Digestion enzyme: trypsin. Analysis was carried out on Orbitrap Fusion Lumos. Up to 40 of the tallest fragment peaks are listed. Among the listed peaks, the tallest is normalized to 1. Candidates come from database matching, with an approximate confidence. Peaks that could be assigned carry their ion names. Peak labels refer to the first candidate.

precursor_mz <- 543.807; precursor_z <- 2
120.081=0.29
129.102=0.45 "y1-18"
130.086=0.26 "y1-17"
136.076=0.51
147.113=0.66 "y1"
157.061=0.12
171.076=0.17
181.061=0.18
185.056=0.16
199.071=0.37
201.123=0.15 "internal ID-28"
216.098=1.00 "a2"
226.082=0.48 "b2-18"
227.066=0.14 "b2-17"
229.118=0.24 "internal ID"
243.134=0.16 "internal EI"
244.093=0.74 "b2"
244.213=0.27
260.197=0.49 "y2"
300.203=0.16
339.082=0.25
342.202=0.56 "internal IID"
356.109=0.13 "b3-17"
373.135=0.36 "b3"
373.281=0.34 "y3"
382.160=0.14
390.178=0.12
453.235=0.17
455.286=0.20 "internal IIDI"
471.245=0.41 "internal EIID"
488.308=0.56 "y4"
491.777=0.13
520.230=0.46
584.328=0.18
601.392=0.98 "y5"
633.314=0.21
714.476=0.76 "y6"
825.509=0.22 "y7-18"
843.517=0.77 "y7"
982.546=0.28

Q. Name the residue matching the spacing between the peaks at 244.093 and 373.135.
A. The gap comes to 129.042. The residue that fits is glutamate (E), residue mass 129.043.

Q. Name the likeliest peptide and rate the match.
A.
1. NEEIIDILK	99%

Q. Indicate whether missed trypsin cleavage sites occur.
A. Count: 0.

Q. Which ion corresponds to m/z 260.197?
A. m/z 260.197 corresponds to y2, i.e. the last 2 residues (LK), charge 1+.

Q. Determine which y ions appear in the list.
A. y1, y2, y3, y4, y5, y6 and y7.

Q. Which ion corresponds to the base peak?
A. m/z 216.098 corresponds to a2, i.e. the first 2 residues (NE), charge 1+, minus CO.